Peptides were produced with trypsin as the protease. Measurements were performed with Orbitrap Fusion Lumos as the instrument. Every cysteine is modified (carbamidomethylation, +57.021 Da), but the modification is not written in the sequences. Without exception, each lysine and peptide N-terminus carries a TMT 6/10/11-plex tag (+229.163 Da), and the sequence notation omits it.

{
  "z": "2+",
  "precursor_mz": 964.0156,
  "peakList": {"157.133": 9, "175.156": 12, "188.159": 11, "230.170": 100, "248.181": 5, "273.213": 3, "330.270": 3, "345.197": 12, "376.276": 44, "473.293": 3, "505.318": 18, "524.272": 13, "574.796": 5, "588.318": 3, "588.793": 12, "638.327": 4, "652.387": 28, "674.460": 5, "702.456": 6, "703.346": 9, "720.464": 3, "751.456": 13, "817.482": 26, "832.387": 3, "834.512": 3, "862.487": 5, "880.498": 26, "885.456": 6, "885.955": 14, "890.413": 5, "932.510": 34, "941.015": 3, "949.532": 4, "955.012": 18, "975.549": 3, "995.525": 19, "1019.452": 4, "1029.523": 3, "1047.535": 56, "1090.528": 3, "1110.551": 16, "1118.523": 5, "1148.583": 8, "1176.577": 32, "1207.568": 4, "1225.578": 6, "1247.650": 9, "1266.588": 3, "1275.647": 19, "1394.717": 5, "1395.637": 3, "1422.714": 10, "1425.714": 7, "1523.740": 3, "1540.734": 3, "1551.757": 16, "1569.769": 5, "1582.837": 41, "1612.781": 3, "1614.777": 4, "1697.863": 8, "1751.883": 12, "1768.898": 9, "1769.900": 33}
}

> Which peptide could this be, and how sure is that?
DKDDDEVFEK (99%)

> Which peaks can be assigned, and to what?
230.170 → intact tag
345.197 → b1
376.276 → y1
473.293 → KD internal
505.318 → y2
524.272 → b5^2
588.318 → KDD internal
588.793 → b6^2
638.327 → b7^2
652.387 → y3
674.460 → a2
702.456 → b2
703.346 → b8-NH3^2
751.456 → y4
817.482 → b3
862.487 → y5-H2O
880.498 → y5
932.510 → b4
955.012 → p-H2O^2
995.525 → y6
1029.523 → b5-H2O
1047.535 → b5
1110.551 → y7
1148.583 → a6
1176.577 → b6
1207.568 → y8-H2O
1225.578 → y8
1247.650 → a7
1275.647 → b7
1394.717 → a8
1422.714 → b8
1551.757 → b9
1582.837 → y9

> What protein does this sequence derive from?
Eukaryotic translation initiation factor 4 gamma 1 (Eif4g1, Q6NZJ6), residues 858 to 867.

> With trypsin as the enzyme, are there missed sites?
It contains 1, located after K2.

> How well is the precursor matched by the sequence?
Theory gives m/z 964.0168; the error is then -1.3 ppm.